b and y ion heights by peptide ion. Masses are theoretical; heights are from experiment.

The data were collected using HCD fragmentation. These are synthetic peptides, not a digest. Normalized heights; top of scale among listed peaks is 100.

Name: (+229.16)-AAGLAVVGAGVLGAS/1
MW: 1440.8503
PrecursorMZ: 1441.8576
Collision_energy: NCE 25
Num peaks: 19
301.21 3 b1+
372.24 6 b2+
429.27 2 b3+
542.35 14 b4+
613.39 28 b5+
631.34 4 y8+
712.46 64 b6+
730.41 8 y9+
811.52 100 b7+
829.48 2 y10+
868.55 23 b8+
939.58 40 b9+
996.60 20 b10+
1070.62 2 y13+
1095.67 57 b11+
1141.66 2 y14+
1208.76 47 b12+
1265.78 16 b13+
1336.81 30 b14+

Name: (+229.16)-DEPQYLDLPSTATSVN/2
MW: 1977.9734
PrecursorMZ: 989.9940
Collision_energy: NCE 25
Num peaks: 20
133.06 6 y1+
232.13 8 y2+
319.16 3 y3+
345.20 1 b1+
420.21 8 y4+
474.24 8 b2+
491.25 5 y5+
571.29 2 b3+
592.29 2 y6+
699.35 10 b4+
776.38 48 y8+
862.41 12 b5+
889.46 5 y9+
975.50 21 b6+
1004.49 1 y10+
1090.53 37 b7+
1203.61 100 b8+
1387.69 3 b10+
1488.74 2 b11+
1559.78 3 b12+

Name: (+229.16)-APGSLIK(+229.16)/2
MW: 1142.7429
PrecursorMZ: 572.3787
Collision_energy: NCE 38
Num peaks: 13
301.21 100 b1+
376.28 50 y1+
398.26 2 b2+
422.28 11 y6++
455.28 3 b3+
489.36 21 y2+
542.31 8 b4+
602.44 7 y3+
655.40 12 b5+
689.48 8 y4+
746.50 10 y5+
768.48 8 b6+
843.55 98 y6+

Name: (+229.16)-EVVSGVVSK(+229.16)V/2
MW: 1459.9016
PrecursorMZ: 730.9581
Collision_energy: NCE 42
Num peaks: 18
118.09 1 y1+
359.21 100 b1+
458.28 61 b2+
475.34 13 y2+
557.35 28 b3+
562.38 32 y3+
644.38 13 b4+
661.44 15 y4+
672.42 3 b9++
701.40 25 b5+
760.51 3 y5+
800.47 21 b6+
817.53 8 y6+
899.54 10 b7+
904.57 15 y7+
986.57 3 b8+
1003.63 9 y8+
1102.70 4 y9+

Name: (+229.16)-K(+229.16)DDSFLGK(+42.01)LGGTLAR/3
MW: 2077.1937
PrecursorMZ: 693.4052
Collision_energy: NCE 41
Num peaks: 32
175.12 37 y1+
246.16 5 y2+
294.22 4 b1++
351.73 29 b2++
359.24 5 y3+
409.24 100 b3++
452.76 35 b4++
460.29 2 y4+
517.31 9 y5+
526.29 34 b5++
574.33 46 y6+
582.84 15 b6++
587.43 3 b1+
611.35 15 b7++
687.41 32 y7+
696.40 25 b8++
702.46 3 b2+
752.94 4 b9++
781.45 2 b10++
809.96 3 b11++
817.48 11 b3+
857.52 8 y8+
904.51 6 b4+
914.54 37 y9+
1027.63 11 y10+
1051.58 5 b5+
1164.67 5 b6+
1174.69 4 y11+
1221.69 5 b7+
1261.73 15 y12+
1376.75 5 y13+
1491.78 3 y14+

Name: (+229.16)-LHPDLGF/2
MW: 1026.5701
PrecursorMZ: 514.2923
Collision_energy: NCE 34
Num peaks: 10
166.09 5 y1+
223.11 5 y2+
336.19 2 y3+
343.25 10 b1+
346.70 100 b4++
403.24 11 b5++
431.75 15 b6++
480.31 23 b2+
548.27 3 y5+
692.39 4 b4+

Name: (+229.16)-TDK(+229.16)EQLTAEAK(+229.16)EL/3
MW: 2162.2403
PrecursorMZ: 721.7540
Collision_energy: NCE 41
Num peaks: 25
331.22 17 b1+
402.26 19 b3++
446.24 65 b2+
466.78 55 b4++
530.81 100 b5++
587.35 41 b6++
616.36 6 y9++
618.40 28 y3+
637.87 41 b7++
673.39 22 b8++
689.44 43 y4+
737.91 48 b9++
773.43 19 b10++
803.50 5 b3+
818.48 25 y5+
859.51 17 y11++
889.52 30 y6+
917.02 5 y12++
932.55 8 b4+
990.57 28 y7+
1016.58 6 b12++
1060.60 10 b5+
1103.65 13 y8+
1173.69 8 b6+
1231.71 5 y9+

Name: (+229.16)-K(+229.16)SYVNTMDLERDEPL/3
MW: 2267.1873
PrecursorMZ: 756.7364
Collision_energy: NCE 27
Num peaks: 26
229.15 69 y2+
294.22 11 b1++
337.73 10 b2++
358.20 1 y3+
419.27 42 b3++
468.80 54 b4++
525.82 45 b5++
576.34 46 b6++
587.43 3 b1+
629.33 11 y5+
641.87 27 b7++
699.38 100 b8++
755.92 17 b9++
758.37 10 y6+
820.44 15 b10++
837.52 3 b3+
871.45 30 y7+
936.59 3 b4+
956.01 3 b12++
986.48 15 y8+
1020.53 24 b13++
1050.63 1 b5+
1117.52 10 y9+
1218.57 7 y10+
1332.61 10 y11+
1431.68 3 y12+

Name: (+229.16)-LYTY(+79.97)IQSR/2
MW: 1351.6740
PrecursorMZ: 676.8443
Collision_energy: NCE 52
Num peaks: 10
175.12 84 y1+
262.15 35 y2+
343.25 100 b1+
390.21 13 y3+
503.29 9 y4+
506.32 69 b2+
607.37 55 b3+
847.37 3 y6+
850.39 6 b4+
1010.43 3 y7+

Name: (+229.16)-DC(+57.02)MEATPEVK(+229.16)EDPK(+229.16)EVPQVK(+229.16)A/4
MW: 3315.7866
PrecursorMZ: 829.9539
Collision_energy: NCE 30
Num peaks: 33
345.20 7 b1+
386.25 4 y5++
447.31 5 y2+
505.23 4 b2+
546.38 4 y3+
636.27 3 b3+
674.44 1 y4+
678.93 1 y8++
685.75 1 y12+++
718.77 3 y13+++
727.46 100 y9++
765.31 6 b4+
771.49 28 y5+
773.40 3 b14+++
784.97 3 y10++
794.14 7 y15+++
810.41 5 b10++
816.42 17 b15+++
827.82 1 y16+++
836.35 6 b5+
849.44 19 b16+++
870.56 3 y6+
874.93 4 b11++
924.48 2 b18+++
932.45 69 b12++
937.40 9 b6+
957.50 1 b19+++
991.54 2 y20+++
999.60 3 y7+
1028.12 1 y12++
1163.49 2 b8+
1190.71 3 y15++
1224.12 1 b15++

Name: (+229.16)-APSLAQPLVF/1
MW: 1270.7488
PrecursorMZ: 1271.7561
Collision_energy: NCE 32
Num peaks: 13
265.15 2 y2+
301.21 22 b1+
398.26 2 b2+
475.29 6 y4+
485.29 11 b3+
598.38 28 b4+
603.35 1 y5+
669.41 54 b5+
797.47 100 b6+
894.52 6 b7+
971.56 5 y9+
1007.61 25 b8+
1106.68 19 b9+

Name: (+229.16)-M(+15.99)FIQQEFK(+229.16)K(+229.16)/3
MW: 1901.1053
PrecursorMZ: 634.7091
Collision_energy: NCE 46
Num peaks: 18
367.27 5 y2++
376.28 100 y1+
377.21 24 b1+
440.80 18 y3++
505.33 14 y4++
524.27 15 b2+
569.36 15 y5++
633.38 9 y6++
637.36 5 b3+
689.93 4 y7++
733.53 15 y2+
763.46 7 y8++
765.42 2 b4+
880.60 17 y3+
1009.64 13 y4+
1137.70 8 y5+
1265.76 4 y6+
1526.84 5 b8+

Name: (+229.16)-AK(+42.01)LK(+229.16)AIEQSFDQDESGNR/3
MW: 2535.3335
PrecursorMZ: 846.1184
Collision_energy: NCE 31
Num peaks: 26
175.12 22 y1+
301.21 16 b1+
433.22 38 y4+
471.33 48 b4++
506.85 46 b5++
562.26 68 y5+
563.39 64 b6++
584.40 9 b3+
627.91 58 b7++
677.28 8 y6+
691.94 63 b8++
735.46 28 b9++
805.34 66 y7+
808.99 17 b10++
866.51 100 b11++
920.37 17 y8+
930.54 14 b12++
976.98 13 y15++
988.05 61 b13++
1033.52 11 y16++
1052.57 20 b14++
1067.44 9 y9+
1118.57 10 y17++
1181.62 19 b17++
1282.53 15 y11+
1411.57 11 y12+